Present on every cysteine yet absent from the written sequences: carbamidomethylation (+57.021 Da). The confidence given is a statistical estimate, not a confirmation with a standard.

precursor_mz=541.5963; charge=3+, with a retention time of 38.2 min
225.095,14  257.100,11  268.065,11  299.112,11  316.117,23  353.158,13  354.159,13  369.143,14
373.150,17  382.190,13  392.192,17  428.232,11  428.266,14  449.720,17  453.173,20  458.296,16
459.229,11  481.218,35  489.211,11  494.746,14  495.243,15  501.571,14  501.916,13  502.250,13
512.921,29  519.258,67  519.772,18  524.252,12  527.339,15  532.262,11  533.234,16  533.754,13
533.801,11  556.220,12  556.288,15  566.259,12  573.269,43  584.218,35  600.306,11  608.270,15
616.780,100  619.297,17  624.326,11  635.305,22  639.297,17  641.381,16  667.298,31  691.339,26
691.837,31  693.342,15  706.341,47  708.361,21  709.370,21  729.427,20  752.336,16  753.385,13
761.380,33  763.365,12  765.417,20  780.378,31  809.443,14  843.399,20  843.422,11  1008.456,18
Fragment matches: 635.31 is y5+ | 706.34 is y6+ +A | 843.40 is y7+ +H | 225.10 is b2+ +SH | 353.16 is b3+ +Q | 481.22 is b4+ +Q | 667.30 is b5+ +W | 780.38 is b6+ +L | 459.23 is b7++ +H | 494.75 is b8++ +A | 616.78 is b10++ +ED | 691.34 is y11-NH3++ | 763.37 is b6-NH3+ | 608.27 is b10-NH3++ | 639.30 is a5+ | 316.12 is int. AED | 428.23 is int. QWL | 453.17 is int. HAED | 556.29 is int. QQWL | 495.24 is b8++ isotope | 691.84 is y11-NH3++ isotope
Rank 1: SHQQWLHAEDMLK
Confidence: 99%
Mods: none
Monoisotopic mass: 1621.7671 Da
Observed mass: 1621.767 Da
Order taken from the database: S1-H2, E9-D10, M11-K13

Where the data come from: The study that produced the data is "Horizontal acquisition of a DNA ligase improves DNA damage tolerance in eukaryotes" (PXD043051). Sample: Adineta vaga. Experimental condition: material: whole animal soluble protein extract. Digested with trypsin. MS used: timsTOF Pro.